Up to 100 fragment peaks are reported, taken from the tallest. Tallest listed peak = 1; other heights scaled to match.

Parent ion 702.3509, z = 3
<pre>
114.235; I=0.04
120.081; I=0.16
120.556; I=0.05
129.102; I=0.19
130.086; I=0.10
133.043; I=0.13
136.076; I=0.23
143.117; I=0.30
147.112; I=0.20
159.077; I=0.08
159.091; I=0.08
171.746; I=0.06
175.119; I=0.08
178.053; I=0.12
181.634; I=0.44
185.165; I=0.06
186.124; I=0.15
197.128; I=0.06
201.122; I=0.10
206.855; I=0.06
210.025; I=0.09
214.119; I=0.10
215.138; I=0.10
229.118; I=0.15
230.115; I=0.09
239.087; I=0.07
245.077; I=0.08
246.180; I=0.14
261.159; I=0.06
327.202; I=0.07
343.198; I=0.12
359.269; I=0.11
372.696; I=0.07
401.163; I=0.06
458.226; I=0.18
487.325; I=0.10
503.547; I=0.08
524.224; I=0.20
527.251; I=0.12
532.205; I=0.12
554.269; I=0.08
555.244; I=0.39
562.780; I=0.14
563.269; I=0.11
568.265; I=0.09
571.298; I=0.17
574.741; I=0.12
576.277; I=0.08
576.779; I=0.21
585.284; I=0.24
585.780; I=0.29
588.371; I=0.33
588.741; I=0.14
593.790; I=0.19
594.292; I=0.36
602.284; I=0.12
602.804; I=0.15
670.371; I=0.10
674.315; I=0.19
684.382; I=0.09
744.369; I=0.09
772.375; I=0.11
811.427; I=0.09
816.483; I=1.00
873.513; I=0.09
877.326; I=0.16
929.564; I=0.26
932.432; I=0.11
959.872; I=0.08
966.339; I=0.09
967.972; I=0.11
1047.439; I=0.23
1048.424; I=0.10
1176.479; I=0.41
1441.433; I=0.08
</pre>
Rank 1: [Carbamidomethyl]-IPHFGYC[Carbamidomethyl]DEIDLTQLVK
Confidence: tentative, 45%
Runners-up: IPH[Carbamidomethyl]FGYC[Carbamidomethyl]DEIDLTQLVK (doubtful, 30%); none of these (doubtful, 25%)
Precursor neutral mass: 2104.031 Da
Assignments (top candidate): immonium F 120.08, y1-18 129.10, y1-17 130.09, immonium C(cam) 133.04, immonium Y 136.08, a1 143.12, y1 147.11, y2 246.18, int LTQ 343.20, y3 359.27, int DLTQ 458.23, y4 487.33, b8^2 524.22, y5 588.37, b9^2 588.74, b6 772.38, y7 816.48, y8 929.56, y16^2 967.97, b8 1047.44, b9 1176.48

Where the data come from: The sample was obtained from Mus musculus. Experimental condition: material: keratinocytes; genotype: Cre-inducible TurboID-MAP3K1 transgenic. The proteins were cleaved with trypsin. Instrument: Orbitrap Eclipse, HCD.